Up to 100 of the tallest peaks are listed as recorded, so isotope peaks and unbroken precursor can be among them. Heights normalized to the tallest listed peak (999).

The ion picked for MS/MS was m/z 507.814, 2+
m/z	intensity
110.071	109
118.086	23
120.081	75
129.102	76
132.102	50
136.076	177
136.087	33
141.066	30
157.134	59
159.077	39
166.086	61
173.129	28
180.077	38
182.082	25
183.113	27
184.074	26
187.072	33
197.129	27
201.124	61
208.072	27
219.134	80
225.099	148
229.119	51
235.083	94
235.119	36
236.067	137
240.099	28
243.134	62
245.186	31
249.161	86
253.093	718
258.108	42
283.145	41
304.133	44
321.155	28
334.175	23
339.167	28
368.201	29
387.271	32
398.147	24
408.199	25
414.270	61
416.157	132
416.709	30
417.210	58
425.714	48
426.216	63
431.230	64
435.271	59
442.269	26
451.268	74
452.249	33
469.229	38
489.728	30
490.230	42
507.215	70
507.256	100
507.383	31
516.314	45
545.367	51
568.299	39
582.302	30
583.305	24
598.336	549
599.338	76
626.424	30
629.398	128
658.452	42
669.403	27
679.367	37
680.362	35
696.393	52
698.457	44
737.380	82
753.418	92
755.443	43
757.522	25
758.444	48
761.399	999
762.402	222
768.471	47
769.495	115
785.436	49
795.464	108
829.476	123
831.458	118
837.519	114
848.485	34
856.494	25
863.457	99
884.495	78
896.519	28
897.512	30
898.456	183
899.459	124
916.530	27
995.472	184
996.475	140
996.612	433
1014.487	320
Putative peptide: QEVLKTALI
Probability correct: 90%
Modifications: none | Formula: C46H83N11O14 | Matched intensity: 6% | Source protein: Small ribosomal subunit protein eS12 (RPS12, P25398) | Position in protein: 19-27
Explained peaks: 132.102 -> y1+ | 240.099 -> b2-H2O+ | 245.186 -> y2+ | 258.108 -> b2+ | 339.167 -> b3-H2O+ | 435.271 -> y8-NH3++ | 442.269 -> b8++ | 452.249 -> b4-H2O+ | 545.367 -> y5+ | 658.452 -> y6+ | 753.418 -> b7-NH3+ | 757.522 -> y7+

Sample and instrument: This one is from Homo sapiens. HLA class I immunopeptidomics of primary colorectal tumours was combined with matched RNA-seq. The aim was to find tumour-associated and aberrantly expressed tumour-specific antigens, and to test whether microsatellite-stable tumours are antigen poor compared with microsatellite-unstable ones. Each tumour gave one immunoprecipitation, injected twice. The peptides were not produced by a protease digestion step. Which instrument? Orbitrap Ascend.